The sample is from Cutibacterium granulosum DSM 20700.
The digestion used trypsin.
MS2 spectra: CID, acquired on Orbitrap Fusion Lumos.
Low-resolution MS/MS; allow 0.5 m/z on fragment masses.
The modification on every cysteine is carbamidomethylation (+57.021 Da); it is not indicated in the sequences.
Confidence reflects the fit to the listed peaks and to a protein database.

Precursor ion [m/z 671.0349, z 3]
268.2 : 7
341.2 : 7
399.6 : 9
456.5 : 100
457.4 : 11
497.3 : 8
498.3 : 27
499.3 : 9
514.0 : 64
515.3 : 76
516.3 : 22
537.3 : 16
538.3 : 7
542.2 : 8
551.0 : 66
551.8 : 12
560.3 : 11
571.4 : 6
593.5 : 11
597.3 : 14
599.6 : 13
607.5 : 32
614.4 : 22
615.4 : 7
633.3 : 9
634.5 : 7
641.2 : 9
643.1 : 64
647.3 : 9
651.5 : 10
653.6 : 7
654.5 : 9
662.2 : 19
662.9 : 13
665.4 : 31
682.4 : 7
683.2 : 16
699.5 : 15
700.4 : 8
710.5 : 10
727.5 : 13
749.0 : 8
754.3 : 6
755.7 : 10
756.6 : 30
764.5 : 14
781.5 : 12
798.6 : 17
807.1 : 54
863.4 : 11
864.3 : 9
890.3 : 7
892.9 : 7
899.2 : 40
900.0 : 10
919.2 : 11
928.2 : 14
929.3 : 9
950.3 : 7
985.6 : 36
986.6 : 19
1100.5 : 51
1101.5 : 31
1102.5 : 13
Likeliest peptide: RATHAYGLDDIAIVPSRR
Reliability: almost certain, 99%
Could also be: none in contention
Modified residues: none; Calculated monoisotopic mass: 2010.0759 Da; Precursor mass error: +3.5 ppm; Bonds covered: 9 of 17; Precursor neutral mass: 2010.083 Da
Annotation:
268.2 : 7 (unassigned)
341.2 : 7 (unassigned)
399.6 : 9 (unassigned)
456.5 : 100 (y(8)++)
457.4 : 11 (unassigned)
497.3 : 8 (y(4)-H2O)
498.3 : 27 (y(4)-NH3)
499.3 : 9 (y(4)-NH3 M+1)
514.0 : 64 (y(9)++)
515.3 : 76 (y(4))
516.3 : 22 (y(4) M+1)
537.3 : 16 (b(5))
538.3 : 7 (b(5) M+1)
542.2 : 8 (unassigned)
551.0 : 66 (b(10)++)
551.8 : 12 (unassigned)
560.3 : 11 (unassigned)
571.4 : 6 (y(10)++)
593.5 : 11 (unassigned)
597.3 : 14 (y(5)-NH3)
599.6 : 13 (unassigned)
607.5 : 32 (b(11)++)
614.4 : 22 (y(5))
615.4 : 7 (y(5) M+1)
633.3 : 9 (unassigned)
634.5 : 7 (unassigned)
641.2 : 9 (unassigned)
643.1 : 64 (b(12)++)
647.3 : 9 (unassigned)
651.5 : 10 (unassigned)
653.6 : 7 (unassigned)
654.5 : 9 (unassigned)
662.2 : 19 (unassigned)
662.9 : 13 (unassigned)
665.4 : 31 (parent-H2O+++)
682.4 : 7 (b(6)-H2O)
683.2 : 16 (unassigned)
699.5 : 15 (b(13)++)
700.4 : 8 (unassigned)
710.5 : 10 (unassigned)
727.5 : 13 (y(6))
749.0 : 8 (b(14)++)
754.3 : 6 (unassigned)
755.7 : 10 (unassigned)
756.6 : 30 (unassigned)
764.5 : 14 (y(14)-H2O++)
781.5 : 12 (y(7)-NH3)
798.6 : 17 (y(7))
807.1 : 54 (unassigned)
863.4 : 11 (unassigned)
864.3 : 9 (unassigned)
890.3 : 7 (unassigned)
892.9 : 7 (unassigned)
899.2 : 40 (unassigned)
900.0 : 10 (unassigned)
919.2 : 11 (b(17)++ or y(17)-H2O++)
928.2 : 14 (y(17)++)
929.3 : 9 (unassigned)
950.3 : 7 (unassigned)
985.6 : 36 (b(9))
986.6 : 19 (b(9) M+1)
1100.5 : 51 (b(10))
1101.5 : 31 (b(10) M+1)
1102.5 : 13 (unassigned)